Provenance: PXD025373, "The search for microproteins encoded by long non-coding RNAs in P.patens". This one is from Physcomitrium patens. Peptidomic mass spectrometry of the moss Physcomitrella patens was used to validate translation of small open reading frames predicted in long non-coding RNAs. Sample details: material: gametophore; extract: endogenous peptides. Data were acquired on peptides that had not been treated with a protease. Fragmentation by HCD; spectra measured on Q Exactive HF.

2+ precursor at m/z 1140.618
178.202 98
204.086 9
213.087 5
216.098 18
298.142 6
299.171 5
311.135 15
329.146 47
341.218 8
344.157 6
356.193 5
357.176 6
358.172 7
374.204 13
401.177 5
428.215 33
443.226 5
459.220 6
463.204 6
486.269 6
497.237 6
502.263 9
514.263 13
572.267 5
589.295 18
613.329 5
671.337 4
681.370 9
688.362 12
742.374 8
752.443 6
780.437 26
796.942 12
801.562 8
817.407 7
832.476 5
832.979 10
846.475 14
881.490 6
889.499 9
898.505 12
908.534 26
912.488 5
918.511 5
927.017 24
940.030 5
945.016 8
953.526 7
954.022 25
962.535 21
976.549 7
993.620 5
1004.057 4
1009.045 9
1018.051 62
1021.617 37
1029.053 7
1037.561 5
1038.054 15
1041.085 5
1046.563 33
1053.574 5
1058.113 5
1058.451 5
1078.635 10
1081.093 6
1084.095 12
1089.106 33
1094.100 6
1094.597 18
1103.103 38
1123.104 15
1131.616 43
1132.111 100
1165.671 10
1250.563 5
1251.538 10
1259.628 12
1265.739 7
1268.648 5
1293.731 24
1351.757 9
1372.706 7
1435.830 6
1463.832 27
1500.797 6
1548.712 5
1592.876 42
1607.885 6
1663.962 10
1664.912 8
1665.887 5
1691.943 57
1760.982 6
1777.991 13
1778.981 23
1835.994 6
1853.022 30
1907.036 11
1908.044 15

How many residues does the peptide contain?
Peptide length = 22 residues.

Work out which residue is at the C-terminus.
G (glycine).

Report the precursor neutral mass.
Evaluating 2 × (m/z − 1.00728) gives 2279.221 Da.

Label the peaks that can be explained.
374.20 y4
502.26 y5 +Q
589.30 y6 +S
688.36 y7 +V
817.41 y8 +E
1259.63 y13
1372.71 y14 +L
1500.80 y15 +K
1853.02 y18 +PRV
927.02 y18(2+)
976.55 y19(2+) +V
1084.10 y21(2+) +SQ
329.15 b3 +[Acetyl]-ASQ
428.22 b4 +V
681.37 b6 +PR
780.44 b7 +V
908.53 b8 +K
1021.62 b9 +L
1078.64 b10 +G
1165.67 b11 +S
1293.73 b12 +Q
1463.83 b14 +GL
1592.88 b15 +E
796.94 b15(2+)
1691.94 b16 +V
846.48 b16(2+)
1778.98 b17 +S
1907.04 b18 +Q
954.02 b18(2+)
1018.05 b19(2+) +Q
1046.56 b20(2+) +G
1103.10 b21(2+) +L
356.19 y4-H2O
357.18 y4-NH3
572.27 y6-NH3
671.34 y7-NH3
912.49 y9-H2O
1835.99 y18-NH3
918.51 y18-NH3(2+)
311.14 b3-H2O
1760.98 b17-H2O
945.02 b18-H2O(2+)
1009.05 b19-H2O(2+)
1037.56 b20-H2O(2+)
1038.05 b20-NH3(2+)
1094.10 b21-H2O(2+)
1094.60 b21-NH3(2+)
752.44 a7
993.62 a9
1265.74 a12
1435.83 a14
1131.62 parent-H2O(2+)
1132.11 parent-NH3(2+)
216.10 SQ internal
299.17 QGL internal
344.16 SQQ internal
401.18 SQQG internal
443.23 VSQQ internal
1908.04 b18 iso1

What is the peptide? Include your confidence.
[Acetyl]-ASQVPRVKLGSQGLEVSQQGLG
Match confidence: very strong, 99%
Could also be: none

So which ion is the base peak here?
Identity of m/z 1132.111: parent-NH3(2+) - the whole peptide after loss of ammonia.

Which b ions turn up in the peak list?
b3, b4, b6, b7, b8, b9, b10, b11, b12, b14, b15, b16, b17, b18, b19, b20 and b21.